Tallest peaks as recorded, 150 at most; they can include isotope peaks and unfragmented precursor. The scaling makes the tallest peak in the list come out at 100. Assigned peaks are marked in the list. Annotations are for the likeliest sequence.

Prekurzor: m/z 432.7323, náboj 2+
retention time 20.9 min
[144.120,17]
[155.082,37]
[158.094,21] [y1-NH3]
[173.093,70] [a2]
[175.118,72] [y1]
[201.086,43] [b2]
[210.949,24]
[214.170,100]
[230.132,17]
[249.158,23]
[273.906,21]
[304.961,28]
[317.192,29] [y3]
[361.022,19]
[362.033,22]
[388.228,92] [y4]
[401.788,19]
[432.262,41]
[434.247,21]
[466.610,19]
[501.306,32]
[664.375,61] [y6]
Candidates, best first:
#1 AEYLAAAR [confident, 99%]
Modified residues: none; Matched intensity: 47%; Backbone bonds with an ion: 4 of 7; From protein: Triple specificity protein phosphatase PtpB (ptpB, I6WXK4); Organism: Mycobacterium tuberculosis; Order not fixed by the main ion series: A1-E2, Y3-L4

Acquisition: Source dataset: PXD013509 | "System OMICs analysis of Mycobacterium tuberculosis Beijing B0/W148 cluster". Organism of origin: Mycobacterium tuberculosis. The sample: material: cells; medium: Middlebrook 7H9 with OADC; extract: whole-cell lysate, in-gel trypsin digest. Proteins were proteolysed with trypsin. Data were collected on Q Exactive.